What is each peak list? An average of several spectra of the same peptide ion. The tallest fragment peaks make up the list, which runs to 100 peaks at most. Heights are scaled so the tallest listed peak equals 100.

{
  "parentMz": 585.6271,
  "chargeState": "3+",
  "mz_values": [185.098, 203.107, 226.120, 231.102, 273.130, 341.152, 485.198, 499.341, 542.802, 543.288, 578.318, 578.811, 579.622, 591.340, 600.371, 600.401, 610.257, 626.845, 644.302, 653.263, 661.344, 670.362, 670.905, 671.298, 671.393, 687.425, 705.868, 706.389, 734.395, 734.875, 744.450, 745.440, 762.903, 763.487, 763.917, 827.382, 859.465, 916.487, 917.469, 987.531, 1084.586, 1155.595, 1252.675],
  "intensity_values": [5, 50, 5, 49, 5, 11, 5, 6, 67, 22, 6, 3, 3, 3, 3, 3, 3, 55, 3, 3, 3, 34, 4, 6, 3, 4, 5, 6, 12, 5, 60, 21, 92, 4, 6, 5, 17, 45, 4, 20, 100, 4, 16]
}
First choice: TEGGASPAPAGDGSTPVKR
P(correct): 0.99
Next best: -
Mods: none
Formula: C72H119N23O28
Cleavages seen: 14 of 18
Identified fragments:
int SP	185.098
a2	203.107
int PAG	226.120
b2	231.102
int PAGD	341.152
b6-18	485.198
y4	499.341
y11(2+)	542.802
y12(2+)	578.318
y12(2+) 13C	578.811
precursor-18(3+)	579.622
y5	600.371
y13(2+)	626.845
y14-18(2+)	661.344
y14(2+)	670.362
b8	671.298
y6	687.425
y15(2+)	705.868
y16(2+)	734.395
y7	744.450
y17(2+)	762.903
y8	859.465
y9	916.487
y10	987.531
y11	1084.586
y12	1155.595
y13	1252.675

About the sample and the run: Species of origin: Zea mays. Fragmentation: CID.